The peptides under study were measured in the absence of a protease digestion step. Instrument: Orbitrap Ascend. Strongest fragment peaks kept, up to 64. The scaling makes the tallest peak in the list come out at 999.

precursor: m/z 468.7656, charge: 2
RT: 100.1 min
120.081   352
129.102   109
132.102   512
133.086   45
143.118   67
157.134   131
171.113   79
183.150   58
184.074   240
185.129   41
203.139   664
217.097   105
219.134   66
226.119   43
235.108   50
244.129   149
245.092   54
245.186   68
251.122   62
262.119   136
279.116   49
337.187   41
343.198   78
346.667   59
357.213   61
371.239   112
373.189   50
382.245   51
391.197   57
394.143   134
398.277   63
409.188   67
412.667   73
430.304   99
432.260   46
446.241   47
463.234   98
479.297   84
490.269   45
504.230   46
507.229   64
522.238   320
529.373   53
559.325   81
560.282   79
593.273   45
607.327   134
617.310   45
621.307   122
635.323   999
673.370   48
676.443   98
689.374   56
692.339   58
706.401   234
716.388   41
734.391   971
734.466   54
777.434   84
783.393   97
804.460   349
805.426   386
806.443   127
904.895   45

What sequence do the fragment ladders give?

The 2+ precursor at m/z 468.7656 corresponds to a neutral mass of 935.517 Da.

In the b series, reading runs from the N-terminus and begins at a proton (1.007):
b2 244.129: +243.122 = tentatively D + K, or R + S, order unknown
b3 391.197: +147.068 = F
b4 522.238: +131.041 = M
b5 635.323: +113.085 = L/I
b6 734.391: +99.068 = V
b7 805.426: +71.035 = A
Remaining mass between the last b ion and MH+ - H2O: 113.09 = L/I

These steps get as far as [243.122]FMLVAL, leaving the gaps open. L is written for L/I.

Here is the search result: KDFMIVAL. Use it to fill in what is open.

243.122 Da is KD, whose residues add up to 243.122.
Calculated mass 935.515 Da; observed 935.517 Da.

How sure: 99%
Peak assignments: 132.102: y1, 203.139: y2, 244.129: b2, 391.197: b3, 522.238: b4, 635.323: b5, 734.391: b6, 805.426: b7, 185.129: y2-H2O, 226.119: b2-H2O, 373.189: b3-H2O, 504.230: b4-H2O, 617.310: b5-H2O, 607.327: a5, 777.434: a7, 143.118: int VA-CO, 171.113: int VA, 251.122: int FM-CO, 279.116: int FM, 394.143: int DFM, 507.229: int DFMI, 120.081: immonium F
Another precursor seems to contribute: FNFVGKIL [z=2] - 245.186: y2, 262.119: b2, 409.188: b3, 430.304: y4, 529.373: y5, 676.443: y6